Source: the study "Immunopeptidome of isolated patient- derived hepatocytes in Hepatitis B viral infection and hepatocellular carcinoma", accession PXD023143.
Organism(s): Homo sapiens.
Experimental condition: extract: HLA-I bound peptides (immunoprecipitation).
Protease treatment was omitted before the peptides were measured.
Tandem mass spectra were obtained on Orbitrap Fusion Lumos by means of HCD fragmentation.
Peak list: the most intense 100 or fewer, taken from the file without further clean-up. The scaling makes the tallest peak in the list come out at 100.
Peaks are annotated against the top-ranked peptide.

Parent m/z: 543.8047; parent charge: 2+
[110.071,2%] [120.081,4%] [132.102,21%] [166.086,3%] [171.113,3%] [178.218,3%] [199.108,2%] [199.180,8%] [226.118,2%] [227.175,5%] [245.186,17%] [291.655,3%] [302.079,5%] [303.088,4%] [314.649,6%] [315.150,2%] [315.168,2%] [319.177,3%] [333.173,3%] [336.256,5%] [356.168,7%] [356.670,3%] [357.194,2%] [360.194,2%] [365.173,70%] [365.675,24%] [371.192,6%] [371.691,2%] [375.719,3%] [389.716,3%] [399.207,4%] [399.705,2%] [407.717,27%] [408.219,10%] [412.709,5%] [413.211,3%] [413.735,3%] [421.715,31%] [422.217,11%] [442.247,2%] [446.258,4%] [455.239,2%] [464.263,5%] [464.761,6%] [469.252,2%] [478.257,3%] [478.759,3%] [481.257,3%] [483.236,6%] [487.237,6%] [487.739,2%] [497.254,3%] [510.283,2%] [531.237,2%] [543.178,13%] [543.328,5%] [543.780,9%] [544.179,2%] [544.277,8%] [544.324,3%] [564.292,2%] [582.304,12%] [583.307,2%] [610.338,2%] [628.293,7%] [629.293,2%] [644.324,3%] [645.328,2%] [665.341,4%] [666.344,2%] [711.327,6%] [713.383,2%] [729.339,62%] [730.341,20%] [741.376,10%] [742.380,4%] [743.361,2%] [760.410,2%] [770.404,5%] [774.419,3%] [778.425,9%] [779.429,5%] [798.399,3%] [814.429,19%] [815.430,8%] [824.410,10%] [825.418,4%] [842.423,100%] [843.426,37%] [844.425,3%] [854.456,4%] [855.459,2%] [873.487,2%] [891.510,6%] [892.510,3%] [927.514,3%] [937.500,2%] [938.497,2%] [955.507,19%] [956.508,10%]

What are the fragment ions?
  110.071 immonium H
  120.081 immonium F
  132.102 y1
  171.113 a2
  199.108 b2
  227.175 y2-H2O
  245.186 y2
  291.655 b5^2
  356.168 b6-H2O^2
  356.670 b6-H2O^2 iso1
  360.194 internal VM(ox)L
  365.173 b6^2
  365.675 b6^2 iso1
  412.709 b7-H2O^2
  413.211 b7-H2O^2 iso1
  421.715 b7^2
  422.217 b7^2 iso1
  455.239 a4
  469.252 b8-H2O^2
  478.257 b8^2
  478.759 b8^2 iso1
  481.257 internal PFHV
  483.236 b4
  497.254 internal HVM(ox)L
  531.237 internal FHVM(ox)
  564.292 b5-H2O
  582.304 b5
  583.307 b5 iso1
  628.293 internal PFHVM(ox)
  629.293 internal PFHVM(ox) iso1
  665.341 b6-CH4SO
  666.344 b6-CH4SO iso1
  711.327 b6-H2O
  729.339 b6
  730.341 b6 iso1
  741.376 internal PFHVM(ox)L
  742.380 internal PFHVM(ox)L iso1
  778.425 b7-CH4SO
  779.429 b7-CH4SO iso1
  814.429 a7
  815.430 a7 iso1
  824.410 b7-H2O
  825.418 b7-H2O iso1
  842.423 b7
  843.426 b7 iso1
  844.425 b7 iso2
  891.510 b8-CH4SO
  892.510 b8-CH4SO iso1
  927.514 a8
  937.500 b8-H2O
  938.497 b8-H2O iso1
  955.507 b8
  956.508 b8 iso1

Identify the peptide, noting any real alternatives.
1) TPFHVM(ox)LLI - almost certain

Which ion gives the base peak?
The ion b7 accounts for m/z 842.423: the first 7 residues (TPFHVML), charge 1+.